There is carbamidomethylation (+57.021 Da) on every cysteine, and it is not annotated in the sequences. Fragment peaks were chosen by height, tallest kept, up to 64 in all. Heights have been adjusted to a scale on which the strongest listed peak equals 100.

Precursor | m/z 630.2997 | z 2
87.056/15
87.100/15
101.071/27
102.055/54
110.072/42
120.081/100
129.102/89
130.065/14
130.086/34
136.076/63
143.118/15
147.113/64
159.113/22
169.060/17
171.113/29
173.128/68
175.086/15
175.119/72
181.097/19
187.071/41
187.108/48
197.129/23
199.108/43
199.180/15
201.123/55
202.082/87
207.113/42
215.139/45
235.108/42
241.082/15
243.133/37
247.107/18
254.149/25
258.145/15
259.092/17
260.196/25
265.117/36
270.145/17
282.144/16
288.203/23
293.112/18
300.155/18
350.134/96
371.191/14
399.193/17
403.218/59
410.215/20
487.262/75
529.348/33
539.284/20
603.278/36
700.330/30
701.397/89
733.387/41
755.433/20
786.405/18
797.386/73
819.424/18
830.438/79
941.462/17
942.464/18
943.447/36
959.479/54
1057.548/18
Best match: SFDIPPPPM(+15.99)DK 99%
Molecular formula: C57H86N12O18S; Precursor error: -4.4 ppm; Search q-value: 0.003; Stretches of unproven order: S1-F2, P7-D10
Ion assignments: immonium F 120.081, y1-H2O 129.102, y1-NH3 130.086, y1 147.113, a2 207.113, b2 235.108, b3 350.134, y7 2+ 399.193, y5-CH4SO 539.284, y5 603.278, y6 700.330, y7-CH4SO 733.387, y7 797.386
Probable co-eluting peptide: EGLEEGDQILR, charge 2, m/z 629.82; its peaks: y1 175.119, b2 187.071, y2 288.203, b3 300.155, y4 529.348, y6 701.397, y7 830.438, y8 959.479

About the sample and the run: The sample originates from Danio rerio. Sample conditions: material: whole brain homogenate. The protein sample was treated with trypsin for digestion. The instrument was Q Exactive.